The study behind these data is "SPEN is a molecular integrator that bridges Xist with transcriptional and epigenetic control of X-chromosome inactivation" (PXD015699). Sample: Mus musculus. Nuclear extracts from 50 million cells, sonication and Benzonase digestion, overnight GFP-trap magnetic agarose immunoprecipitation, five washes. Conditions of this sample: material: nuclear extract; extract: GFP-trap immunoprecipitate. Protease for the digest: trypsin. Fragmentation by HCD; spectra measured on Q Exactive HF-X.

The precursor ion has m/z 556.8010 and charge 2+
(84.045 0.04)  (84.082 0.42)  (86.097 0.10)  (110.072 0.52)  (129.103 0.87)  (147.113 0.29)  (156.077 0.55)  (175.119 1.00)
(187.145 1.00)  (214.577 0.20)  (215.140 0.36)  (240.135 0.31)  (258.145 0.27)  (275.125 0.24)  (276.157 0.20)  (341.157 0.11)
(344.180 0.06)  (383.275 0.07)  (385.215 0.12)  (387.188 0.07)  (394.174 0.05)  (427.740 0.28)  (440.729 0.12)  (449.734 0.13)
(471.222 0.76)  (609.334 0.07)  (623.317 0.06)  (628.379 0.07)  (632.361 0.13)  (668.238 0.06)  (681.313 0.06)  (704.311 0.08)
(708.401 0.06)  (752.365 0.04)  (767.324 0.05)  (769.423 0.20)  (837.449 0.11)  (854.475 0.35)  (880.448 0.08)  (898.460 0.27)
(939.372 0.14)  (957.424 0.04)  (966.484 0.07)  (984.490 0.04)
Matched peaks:
y1: 147.11
y2: 276.16
y5: 632.36
y6: 769.42
y6^2+: 385.22
y7: 898.46
y7^2+: 449.73
b2: 215.14
b3: 344.18
b5: 609.33
b6: 708.40
b7: 837.45
b8: 966.48
y1-H2O: 129.10
y2-H2O: 258.15
y3-H2O: 387.19
y7-H2O: 880.45
y7-H2O^2+: 440.73
a2: 187.15
imm(E-H2O): 84.05
imm(K-NH3): 84.08
imm(L/I): 86.10
imm(H): 110.07
Matches: {"TLEHKVEEK": "high, 99%"}
Molecular formula: C48H81N13O17 | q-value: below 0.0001 | Organism: Mus musculus | Precursor neutral mass: 1111.587 Da | Residues the ladder does not order: T1-L2